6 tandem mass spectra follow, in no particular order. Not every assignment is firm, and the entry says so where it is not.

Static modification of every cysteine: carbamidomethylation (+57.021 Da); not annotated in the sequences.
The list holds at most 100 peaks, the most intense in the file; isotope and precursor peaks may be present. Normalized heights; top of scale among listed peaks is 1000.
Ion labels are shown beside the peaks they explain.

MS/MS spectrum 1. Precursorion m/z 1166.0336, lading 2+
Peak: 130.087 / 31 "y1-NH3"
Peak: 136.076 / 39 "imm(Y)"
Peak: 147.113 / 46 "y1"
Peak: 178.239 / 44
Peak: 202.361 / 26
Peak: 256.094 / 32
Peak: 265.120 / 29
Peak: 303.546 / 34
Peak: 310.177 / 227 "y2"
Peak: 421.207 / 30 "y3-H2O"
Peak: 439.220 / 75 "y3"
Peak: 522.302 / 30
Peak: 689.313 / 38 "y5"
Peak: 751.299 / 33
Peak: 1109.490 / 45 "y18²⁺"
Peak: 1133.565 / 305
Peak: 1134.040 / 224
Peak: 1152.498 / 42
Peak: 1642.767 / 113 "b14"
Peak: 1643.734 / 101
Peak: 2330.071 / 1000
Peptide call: IAQDNDMPRPEIFDSYEYK
Probability correct: 0.90
Chemical formula: C103H151N25O35S
Calculated monoisotopic mass: 2330.0525 Da
Mass error: +0.1 ppm
Explained intensity: 25%
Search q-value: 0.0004

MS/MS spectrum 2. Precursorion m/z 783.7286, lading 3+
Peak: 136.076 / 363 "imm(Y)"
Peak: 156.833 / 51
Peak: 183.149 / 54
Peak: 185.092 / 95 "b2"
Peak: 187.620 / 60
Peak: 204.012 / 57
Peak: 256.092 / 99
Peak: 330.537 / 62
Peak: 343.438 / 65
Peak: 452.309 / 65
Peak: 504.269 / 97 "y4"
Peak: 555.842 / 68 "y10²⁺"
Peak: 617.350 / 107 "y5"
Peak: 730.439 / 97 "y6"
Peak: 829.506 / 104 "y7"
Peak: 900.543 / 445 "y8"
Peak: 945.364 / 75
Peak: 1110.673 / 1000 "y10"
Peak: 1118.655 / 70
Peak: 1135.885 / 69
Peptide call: [Acetyl]-AASDSGTDESLYPIAVLIDELK
Probability correct: 0.90
Chemical formula: C103H165N23O39
Calculated monoisotopic mass: 2348.1635 Da
Mass error: +0.2 ppm
Explained intensity: 77%
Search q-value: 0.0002

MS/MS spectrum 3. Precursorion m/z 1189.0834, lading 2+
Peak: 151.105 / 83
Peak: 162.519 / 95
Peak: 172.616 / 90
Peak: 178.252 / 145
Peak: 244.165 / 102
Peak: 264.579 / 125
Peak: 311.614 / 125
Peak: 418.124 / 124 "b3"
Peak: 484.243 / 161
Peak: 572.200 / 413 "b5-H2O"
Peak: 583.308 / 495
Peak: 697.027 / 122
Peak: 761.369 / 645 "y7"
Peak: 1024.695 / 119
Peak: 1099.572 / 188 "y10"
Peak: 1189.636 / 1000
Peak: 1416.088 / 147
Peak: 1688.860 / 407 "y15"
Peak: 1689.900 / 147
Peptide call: [Acetyl]-MEDATVPLHLEPIQPSEVSDK
Probability correct: 0.60

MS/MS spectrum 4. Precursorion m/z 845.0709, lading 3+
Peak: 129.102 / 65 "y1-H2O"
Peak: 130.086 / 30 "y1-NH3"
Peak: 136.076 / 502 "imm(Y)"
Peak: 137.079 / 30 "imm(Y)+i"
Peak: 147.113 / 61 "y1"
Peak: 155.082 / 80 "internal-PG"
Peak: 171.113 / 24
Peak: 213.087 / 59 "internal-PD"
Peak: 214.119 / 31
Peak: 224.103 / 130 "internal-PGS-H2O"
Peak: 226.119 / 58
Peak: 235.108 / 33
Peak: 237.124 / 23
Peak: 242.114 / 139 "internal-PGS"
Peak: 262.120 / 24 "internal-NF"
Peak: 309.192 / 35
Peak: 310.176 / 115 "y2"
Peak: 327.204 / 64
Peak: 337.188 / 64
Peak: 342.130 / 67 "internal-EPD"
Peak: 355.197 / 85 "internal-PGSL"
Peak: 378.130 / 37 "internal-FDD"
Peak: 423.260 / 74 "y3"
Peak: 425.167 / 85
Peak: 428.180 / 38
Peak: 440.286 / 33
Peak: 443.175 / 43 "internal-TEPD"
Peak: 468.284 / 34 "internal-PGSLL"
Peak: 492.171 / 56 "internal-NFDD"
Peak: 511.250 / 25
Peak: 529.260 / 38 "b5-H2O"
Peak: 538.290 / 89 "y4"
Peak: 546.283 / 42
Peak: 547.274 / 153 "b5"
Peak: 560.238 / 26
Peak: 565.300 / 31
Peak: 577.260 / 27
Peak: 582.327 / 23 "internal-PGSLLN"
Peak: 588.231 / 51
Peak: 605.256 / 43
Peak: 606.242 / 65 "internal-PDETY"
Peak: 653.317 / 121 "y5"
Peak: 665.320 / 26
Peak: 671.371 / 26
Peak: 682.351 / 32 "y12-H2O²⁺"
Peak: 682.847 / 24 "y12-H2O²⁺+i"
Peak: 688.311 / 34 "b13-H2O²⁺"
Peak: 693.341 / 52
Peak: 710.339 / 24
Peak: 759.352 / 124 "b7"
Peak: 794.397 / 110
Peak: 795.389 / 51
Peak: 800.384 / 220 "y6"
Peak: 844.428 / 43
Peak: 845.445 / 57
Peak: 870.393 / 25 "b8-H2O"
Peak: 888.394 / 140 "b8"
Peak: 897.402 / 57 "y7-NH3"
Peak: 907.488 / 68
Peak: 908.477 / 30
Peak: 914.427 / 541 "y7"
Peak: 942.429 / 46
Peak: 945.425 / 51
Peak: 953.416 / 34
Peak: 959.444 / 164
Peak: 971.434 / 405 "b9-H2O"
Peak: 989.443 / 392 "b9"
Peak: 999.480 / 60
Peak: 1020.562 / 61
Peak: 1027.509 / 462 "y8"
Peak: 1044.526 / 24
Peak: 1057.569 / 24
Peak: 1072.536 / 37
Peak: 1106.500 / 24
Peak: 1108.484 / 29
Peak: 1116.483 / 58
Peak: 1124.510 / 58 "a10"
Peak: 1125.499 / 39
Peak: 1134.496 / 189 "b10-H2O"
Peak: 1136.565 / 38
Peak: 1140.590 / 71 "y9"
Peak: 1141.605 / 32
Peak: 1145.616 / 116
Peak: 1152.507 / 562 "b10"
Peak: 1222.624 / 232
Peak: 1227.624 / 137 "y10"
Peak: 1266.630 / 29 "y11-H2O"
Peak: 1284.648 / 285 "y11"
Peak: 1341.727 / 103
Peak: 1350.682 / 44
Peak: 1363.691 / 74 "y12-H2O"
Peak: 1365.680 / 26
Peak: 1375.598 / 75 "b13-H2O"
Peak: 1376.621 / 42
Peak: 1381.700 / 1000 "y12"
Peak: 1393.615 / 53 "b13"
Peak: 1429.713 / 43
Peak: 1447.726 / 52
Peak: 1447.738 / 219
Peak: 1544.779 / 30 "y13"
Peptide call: KTSTEPDETYPGSLLNFDDLYK
Probability correct: 0.99
Chemical formula: C113H169N25O41
Calculated monoisotopic mass: 2532.1908 Da
Mass error: +0.0 ppm
Explained intensity: 72%
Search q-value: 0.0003

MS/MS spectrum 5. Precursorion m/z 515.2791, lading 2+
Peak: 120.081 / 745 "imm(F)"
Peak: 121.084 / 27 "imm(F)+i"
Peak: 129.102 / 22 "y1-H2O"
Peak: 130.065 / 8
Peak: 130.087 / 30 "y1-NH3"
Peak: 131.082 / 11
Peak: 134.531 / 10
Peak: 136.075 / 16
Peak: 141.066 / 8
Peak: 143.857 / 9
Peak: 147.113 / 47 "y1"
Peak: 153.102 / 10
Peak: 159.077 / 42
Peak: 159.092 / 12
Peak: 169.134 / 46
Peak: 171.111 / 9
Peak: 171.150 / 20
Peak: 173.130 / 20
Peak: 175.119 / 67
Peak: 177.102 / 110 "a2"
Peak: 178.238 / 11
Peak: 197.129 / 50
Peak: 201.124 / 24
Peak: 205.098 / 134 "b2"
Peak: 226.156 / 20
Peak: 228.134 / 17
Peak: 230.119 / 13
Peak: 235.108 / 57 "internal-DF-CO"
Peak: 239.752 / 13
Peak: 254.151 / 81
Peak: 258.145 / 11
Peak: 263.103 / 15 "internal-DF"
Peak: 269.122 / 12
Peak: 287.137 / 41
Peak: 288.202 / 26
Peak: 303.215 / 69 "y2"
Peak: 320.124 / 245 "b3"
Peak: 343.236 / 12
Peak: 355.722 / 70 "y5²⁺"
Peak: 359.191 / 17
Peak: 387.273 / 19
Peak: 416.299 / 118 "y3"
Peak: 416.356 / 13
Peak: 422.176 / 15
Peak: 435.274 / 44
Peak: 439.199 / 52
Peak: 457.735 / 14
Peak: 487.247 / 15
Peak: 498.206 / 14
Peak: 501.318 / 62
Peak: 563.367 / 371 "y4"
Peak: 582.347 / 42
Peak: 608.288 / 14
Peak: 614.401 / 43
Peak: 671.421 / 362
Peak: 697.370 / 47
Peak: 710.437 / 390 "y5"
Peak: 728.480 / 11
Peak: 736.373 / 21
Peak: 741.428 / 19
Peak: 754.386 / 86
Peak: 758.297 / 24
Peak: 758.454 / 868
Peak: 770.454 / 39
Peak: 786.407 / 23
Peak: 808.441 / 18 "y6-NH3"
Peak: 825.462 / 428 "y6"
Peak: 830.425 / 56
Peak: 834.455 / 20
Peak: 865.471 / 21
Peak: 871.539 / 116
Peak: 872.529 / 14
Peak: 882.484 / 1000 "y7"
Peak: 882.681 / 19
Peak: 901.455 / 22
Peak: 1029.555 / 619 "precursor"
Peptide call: FGDFFIRK
Probability correct: 0.99
Chemical formula: C51H72N12O11
Calculated monoisotopic mass: 1028.5444 Da
Mass error: -0.7 ppm
Explained intensity: 62%
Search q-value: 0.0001

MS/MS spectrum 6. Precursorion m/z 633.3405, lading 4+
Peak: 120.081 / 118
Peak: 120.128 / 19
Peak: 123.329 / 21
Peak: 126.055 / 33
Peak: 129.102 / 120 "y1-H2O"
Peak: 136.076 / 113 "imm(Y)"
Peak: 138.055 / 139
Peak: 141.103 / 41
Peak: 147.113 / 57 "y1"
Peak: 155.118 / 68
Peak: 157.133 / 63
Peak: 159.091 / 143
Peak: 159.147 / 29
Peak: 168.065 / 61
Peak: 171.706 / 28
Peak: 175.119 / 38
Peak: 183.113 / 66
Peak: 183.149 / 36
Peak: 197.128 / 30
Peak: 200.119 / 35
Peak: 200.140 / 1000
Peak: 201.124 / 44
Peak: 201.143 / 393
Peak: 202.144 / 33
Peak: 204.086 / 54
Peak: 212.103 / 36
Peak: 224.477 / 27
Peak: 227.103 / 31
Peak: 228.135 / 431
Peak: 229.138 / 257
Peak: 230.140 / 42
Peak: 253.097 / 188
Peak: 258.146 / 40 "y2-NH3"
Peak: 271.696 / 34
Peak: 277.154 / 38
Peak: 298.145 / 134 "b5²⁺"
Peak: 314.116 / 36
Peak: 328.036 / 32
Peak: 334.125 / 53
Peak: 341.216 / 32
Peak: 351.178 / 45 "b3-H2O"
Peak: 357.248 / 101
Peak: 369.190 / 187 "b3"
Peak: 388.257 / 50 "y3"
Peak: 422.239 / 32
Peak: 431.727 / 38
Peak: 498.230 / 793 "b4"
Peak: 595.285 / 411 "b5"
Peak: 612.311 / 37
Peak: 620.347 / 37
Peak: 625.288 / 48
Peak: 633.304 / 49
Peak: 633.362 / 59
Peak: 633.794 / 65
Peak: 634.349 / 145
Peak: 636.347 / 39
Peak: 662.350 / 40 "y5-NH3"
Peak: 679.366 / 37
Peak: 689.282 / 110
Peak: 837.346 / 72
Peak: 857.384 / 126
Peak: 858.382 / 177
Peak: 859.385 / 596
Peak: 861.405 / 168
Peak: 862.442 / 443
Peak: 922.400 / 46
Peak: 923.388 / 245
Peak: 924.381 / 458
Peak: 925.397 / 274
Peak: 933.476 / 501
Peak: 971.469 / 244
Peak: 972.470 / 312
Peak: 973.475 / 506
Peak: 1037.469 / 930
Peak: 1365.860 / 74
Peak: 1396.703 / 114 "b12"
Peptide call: RPDEPPPLTQHQLQTLQYLQK
Probability correct: 0.90
Chemical formula: C113H180N32O34
Calculated monoisotopic mass: 2529.3340 Da
Mass error: -0.4 ppm
Explained intensity: 18%
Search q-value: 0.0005

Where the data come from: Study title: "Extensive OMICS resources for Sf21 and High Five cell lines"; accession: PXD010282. The study's record names Spodoptera frugiperda and Trichoplusia ni. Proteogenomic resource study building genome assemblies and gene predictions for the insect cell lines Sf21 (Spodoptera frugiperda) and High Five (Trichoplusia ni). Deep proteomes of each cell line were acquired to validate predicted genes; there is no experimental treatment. Proteins were proteolysed with trypsin. Fragment peaks have been charge-reduced to 1+ wherever their charge could be determined.